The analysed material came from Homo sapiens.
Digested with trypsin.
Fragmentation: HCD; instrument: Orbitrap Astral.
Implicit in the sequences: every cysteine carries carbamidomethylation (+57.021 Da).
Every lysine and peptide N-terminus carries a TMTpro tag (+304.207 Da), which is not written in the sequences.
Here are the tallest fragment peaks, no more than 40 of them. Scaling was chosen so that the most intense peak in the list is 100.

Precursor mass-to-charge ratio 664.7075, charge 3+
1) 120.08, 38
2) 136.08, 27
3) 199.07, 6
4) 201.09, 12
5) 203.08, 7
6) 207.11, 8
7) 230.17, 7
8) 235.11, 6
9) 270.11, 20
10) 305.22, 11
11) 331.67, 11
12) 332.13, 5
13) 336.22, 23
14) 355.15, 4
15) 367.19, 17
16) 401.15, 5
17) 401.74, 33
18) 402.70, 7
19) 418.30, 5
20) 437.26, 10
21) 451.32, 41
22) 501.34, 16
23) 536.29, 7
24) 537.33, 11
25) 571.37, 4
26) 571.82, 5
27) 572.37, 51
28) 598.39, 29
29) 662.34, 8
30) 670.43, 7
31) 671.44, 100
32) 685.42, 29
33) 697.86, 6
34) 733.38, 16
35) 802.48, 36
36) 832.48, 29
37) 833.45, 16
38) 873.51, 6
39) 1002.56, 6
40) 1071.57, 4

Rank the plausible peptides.
PVAVMAESAFSFK (almost certain, 99%)

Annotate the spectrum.
m/z 120.08: immonium F
m/z 201.09: int(AE)
m/z 203.08: int(MA)
m/z 207.11: int(FS-CO)
m/z 235.11: int(FS)
m/z 305.22: cleaved tag
m/z 332.13: int(MAE)
m/z 451.32: y(1)
m/z 501.34: b(2)
m/z 572.37: b(3)
m/z 598.39: y(2)
m/z 671.44: b(4)
m/z 685.42: y(3)
m/z 802.48: b(5)
m/z 873.51: b(6)
m/z 1002.56: b(7)
m/z 1071.57: b(8)-H2O

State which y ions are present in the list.
y1, y2 and y3.

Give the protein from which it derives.
COP9 signalosome complex subunit 8 (COPS8, Q99627), residues 2 to 14.